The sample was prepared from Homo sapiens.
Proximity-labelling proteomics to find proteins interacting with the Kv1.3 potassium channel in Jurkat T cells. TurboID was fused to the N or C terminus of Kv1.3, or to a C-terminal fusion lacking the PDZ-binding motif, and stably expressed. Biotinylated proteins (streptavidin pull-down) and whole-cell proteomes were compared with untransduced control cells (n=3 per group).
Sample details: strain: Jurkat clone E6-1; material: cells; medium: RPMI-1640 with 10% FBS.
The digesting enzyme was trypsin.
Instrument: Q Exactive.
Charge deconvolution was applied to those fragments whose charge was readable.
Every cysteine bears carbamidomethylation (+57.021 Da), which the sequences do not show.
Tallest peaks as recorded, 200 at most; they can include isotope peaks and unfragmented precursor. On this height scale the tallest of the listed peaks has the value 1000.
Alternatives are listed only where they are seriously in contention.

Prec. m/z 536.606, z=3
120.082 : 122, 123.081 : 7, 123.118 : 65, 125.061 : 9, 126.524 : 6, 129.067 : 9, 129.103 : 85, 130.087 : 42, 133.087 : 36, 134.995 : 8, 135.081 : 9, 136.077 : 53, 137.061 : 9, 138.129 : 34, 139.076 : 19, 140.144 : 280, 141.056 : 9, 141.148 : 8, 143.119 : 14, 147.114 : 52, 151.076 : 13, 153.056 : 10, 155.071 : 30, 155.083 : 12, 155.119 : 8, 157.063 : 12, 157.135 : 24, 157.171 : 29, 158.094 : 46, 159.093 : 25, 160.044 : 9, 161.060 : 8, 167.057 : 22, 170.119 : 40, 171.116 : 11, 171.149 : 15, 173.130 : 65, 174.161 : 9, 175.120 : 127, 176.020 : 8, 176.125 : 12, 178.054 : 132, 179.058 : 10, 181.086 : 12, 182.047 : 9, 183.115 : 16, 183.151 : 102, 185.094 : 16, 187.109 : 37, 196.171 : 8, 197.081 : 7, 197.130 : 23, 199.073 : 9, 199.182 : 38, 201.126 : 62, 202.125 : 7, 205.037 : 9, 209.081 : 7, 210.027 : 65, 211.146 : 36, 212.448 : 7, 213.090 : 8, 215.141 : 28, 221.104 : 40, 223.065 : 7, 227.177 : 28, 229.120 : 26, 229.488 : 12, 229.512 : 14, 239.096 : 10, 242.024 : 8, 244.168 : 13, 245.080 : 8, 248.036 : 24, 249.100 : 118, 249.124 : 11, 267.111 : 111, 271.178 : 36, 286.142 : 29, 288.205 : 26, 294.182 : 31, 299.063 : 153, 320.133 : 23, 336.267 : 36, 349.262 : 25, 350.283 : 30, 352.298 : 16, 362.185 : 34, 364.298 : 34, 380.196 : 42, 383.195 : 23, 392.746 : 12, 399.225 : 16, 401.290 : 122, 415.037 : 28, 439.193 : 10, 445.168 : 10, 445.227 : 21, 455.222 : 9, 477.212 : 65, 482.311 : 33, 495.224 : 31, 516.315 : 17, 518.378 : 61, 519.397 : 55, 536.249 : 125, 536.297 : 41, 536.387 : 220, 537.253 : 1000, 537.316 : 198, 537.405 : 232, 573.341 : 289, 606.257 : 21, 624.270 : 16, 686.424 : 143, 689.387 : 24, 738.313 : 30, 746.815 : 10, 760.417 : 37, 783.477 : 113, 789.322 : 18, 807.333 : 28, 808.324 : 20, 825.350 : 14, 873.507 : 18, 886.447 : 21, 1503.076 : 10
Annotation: y1 = 175.120; y2 = 288.205; y3 = 401.290; y4 = 516.315; y5 = 573.341; y6 = 686.424; y7 = 783.477; b2 = 267.111; b3 = 380.196; b4 = 495.224; b5 = 624.270; b6 = 738.313; b7 = 825.350; y1-NH3 = 158.094; y2-NH3 = 271.178; b2-H2O = 249.100; b3-H2O = 362.185; b4-H2O = 477.212; b5-H2O = 606.257; b7-H2O = 807.333; b7-NH3 = 808.324; int. LGD = 286.142; int. PLGD = 383.195; int. LGDL = 399.225; y1 13C = 176.125
Hits:
  EHLDENSPLGDLLR (0.99)
Mods: none; Intensity explained: 25%; Cleavages seen: 12 of 13; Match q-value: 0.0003